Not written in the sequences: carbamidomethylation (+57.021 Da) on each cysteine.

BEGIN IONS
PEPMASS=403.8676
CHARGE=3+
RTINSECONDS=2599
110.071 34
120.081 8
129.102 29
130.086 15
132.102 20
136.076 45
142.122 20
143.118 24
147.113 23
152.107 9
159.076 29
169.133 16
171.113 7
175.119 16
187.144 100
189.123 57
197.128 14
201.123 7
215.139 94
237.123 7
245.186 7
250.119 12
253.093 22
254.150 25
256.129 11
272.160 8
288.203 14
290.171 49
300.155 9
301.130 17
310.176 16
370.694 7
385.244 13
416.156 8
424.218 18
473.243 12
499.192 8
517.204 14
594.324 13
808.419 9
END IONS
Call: TYHDVGLNYK
How sure: 99%
Modified residues: none | Chemical formula: C55H80N14O17 | Precursor error: -1.3 ppm | From protein: Protein NDRG2 (NDRG2, Q3ZBA8) | Specificity: one end was not made by the enzyme | Residues whose order the peaks leave open: T1-Y2, G6-L7
Assignments: {"immonium H": 110.07, "y1-H2O+": 129.10, "y1-NH3+": 130.09, "immonium Y": 136.08, "y1+": 147.11, "a2+": 237.12, "y2+": 310.18, "int(YHD)": 416.16, "y3+": 424.22, "y8++": 473.24, "b4-H2O+": 499.19, "b4+": 517.20, "y5+": 594.32, "y7+": 808.42}

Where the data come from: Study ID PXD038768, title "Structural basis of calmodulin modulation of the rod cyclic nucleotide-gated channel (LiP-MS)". Species: Bos taurus. Sample details: material: rod outer segment membranes. Enzymatic digestion was performed using trypsin. Spectra were acquired by HCD fragmentation; the instrument was Orbitrap Exploris 480.